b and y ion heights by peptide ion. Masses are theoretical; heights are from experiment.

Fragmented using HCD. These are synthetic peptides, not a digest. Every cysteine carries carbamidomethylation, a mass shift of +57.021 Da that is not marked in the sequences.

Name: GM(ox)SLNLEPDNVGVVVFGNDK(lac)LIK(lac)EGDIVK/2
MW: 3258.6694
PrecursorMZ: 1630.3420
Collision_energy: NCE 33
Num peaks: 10
292.096 26 b3
531.314 43 y5
632.307 38 b6
660.356 41 y6
761.350 27 b7
860.462 100 y14^2
860.472 100 y7
973.556 39 y8
1286.757 31 y10
1719.916 28 y14

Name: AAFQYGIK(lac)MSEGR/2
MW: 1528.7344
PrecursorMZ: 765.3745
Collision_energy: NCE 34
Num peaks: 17
143.081 6 b2
175.119 23 y1
232.140 14 y2
290.150 10 b3
361.183 4 y3
418.208 8 b4
448.215 17 y4
579.255 25 y5
581.272 4 b5
729.856 3 y12^2
779.372 45 y6
892.456 14 y7
949.477 100 y8
951.493 12 b8
1112.541 79 y9
1240.599 17 y10
1387.667 3 y11

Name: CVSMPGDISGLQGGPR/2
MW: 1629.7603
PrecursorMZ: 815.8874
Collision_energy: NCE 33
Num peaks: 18
175.119 7 y1
260.106 22 b2
272.172 1 y2
347.138 39 b3
386.209 4 y8^2
386.215 4 y4
514.273 2 y5
577.302 9 y12^2
627.357 1 y6
684.379 6 y7
771.411 15 y8
860.364 1 b8
884.495 19 y9
999.522 4 y10
1056.543 10 y11
1153.596 100 y12
1284.636 6 y13
1371.669 22 y14

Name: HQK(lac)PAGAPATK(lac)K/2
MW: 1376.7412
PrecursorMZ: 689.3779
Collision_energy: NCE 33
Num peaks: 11
147.113 21 y1
266.125 55 b2
347.229 21 y2
448.277 15 y3
466.241 48 b3
616.366 50 y5
744.425 13 y7
762.389 22 b7
912.515 100 y9
1031.527 12 b10
1112.631 36 y10

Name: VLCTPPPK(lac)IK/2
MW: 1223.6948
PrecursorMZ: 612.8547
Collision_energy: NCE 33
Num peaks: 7
147.113 13 y1
213.160 23 b2
376.239 17 y6^2
557.366 16 y4
654.419 44 y5
751.471 100 y6
852.519 19 y7